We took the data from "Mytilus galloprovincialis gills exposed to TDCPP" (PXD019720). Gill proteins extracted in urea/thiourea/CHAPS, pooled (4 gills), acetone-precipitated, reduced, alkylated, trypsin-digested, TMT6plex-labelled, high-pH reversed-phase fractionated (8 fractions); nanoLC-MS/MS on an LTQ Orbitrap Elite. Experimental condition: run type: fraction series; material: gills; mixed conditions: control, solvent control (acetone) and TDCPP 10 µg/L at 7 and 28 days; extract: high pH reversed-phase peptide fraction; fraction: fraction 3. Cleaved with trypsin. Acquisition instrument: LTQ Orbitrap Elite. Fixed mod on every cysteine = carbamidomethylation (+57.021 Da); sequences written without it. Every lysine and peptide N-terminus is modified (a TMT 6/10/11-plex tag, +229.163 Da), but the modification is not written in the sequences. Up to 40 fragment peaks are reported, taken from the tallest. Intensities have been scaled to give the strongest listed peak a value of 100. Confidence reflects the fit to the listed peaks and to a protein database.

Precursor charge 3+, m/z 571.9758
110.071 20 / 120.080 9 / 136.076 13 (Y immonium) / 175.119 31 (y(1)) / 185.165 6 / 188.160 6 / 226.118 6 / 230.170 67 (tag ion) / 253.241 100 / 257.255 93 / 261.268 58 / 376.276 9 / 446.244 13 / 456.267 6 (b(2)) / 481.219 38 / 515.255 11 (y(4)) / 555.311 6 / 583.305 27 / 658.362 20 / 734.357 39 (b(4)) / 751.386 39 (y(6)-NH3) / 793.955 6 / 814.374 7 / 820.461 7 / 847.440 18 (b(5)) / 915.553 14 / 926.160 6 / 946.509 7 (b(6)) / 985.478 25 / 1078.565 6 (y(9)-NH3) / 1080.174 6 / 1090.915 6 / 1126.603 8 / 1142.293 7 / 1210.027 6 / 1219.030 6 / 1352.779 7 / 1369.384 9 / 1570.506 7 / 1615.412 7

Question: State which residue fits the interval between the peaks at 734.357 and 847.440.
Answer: gap=113.083; residue=leucine or isoleucine (L/I); residue mass=113.084

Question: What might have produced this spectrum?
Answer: PEYDLVPRPQDR (prob. 99%)